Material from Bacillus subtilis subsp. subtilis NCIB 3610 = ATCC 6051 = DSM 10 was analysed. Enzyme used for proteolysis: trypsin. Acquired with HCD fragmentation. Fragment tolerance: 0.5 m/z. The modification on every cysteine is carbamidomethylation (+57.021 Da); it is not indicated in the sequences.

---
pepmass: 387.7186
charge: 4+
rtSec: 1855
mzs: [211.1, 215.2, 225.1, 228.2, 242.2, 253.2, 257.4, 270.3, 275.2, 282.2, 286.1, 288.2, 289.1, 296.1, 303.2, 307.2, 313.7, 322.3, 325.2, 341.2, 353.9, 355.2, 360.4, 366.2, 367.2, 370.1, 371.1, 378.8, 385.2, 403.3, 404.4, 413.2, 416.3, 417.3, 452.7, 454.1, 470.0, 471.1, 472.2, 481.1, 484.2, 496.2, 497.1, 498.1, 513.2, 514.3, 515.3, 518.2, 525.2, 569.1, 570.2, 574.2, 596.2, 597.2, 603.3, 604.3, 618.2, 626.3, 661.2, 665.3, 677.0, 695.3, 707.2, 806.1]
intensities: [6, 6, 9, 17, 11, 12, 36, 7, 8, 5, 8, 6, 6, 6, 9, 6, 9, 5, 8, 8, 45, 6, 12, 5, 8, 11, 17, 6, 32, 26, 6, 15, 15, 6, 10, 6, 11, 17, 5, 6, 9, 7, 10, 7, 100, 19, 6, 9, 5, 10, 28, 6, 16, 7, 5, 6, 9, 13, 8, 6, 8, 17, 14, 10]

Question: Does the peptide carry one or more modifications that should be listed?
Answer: No, none to report.

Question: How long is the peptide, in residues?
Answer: Peptide length = 13 residues.

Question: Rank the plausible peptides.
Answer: QVDEHDVVLPLRK
Match confidence: 0.99

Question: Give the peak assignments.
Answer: 211.1 -> b2-NH3 | 228.2 -> b2 | 257.4 -> y4 2+ | 303.2 -> y2 | 325.2 -> b3-H2O | 353.9 -> b6-H2O 2+ or y9-H2O 3+ | 403.3 -> b7-H2O 2+ | 413.2 -> y7 2+ | 416.3 -> y3 | 417.3 -> y3 M+1 | 452.7 -> b8-H2O 2+ | 454.1 -> b4-H2O | 496.2 -> y4-NH3 | 513.2 -> y4 | 514.3 -> y4 M+1 | 518.2 -> b9 2+ | 603.3 -> y10 2+ | 626.3 -> y5

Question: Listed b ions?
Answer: b2 and b9.

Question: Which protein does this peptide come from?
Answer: Stage 0 sporulation protein YaaT (yaaT, P37541), residues 50 to 62.

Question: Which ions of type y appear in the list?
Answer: y2, y3, y4, y5, y7 and y10.